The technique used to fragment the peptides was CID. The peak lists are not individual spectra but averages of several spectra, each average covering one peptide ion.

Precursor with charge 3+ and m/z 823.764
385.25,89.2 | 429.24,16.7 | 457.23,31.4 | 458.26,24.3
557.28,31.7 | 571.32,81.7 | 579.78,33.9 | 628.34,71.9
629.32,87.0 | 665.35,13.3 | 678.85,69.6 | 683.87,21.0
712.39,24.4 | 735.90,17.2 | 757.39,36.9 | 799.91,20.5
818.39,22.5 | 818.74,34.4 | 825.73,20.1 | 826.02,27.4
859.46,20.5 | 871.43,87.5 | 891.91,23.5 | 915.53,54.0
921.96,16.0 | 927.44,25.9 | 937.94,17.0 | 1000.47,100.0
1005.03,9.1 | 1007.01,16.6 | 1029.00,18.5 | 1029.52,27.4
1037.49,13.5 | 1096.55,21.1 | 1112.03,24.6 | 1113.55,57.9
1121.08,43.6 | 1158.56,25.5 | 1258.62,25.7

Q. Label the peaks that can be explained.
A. y3 +PIR = 385.25 | y4 +W = 571.32 | y5 +G = 628.34 | y6 +E = 757.39 | y7 +N = 871.43 | y8 +E = 1000.47 | y9 +L = 1113.55 | y9++ = 557.28 | y17++ = 1007.01 | y19++ +EV = 1121.08 | b4 = 457.23 | b6 +VR = 712.39 | b9 +PGY = 1029.52 | b10 +E = 1158.56 | b10++ = 579.78 | b11++ +V = 629.32 | b12++ +V = 678.85 | b14++ +LE = 799.91 | y9-NH3 = 1096.55

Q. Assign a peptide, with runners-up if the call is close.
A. VEEVVRPGYEVVLENEGWPIR
Confidence: 99%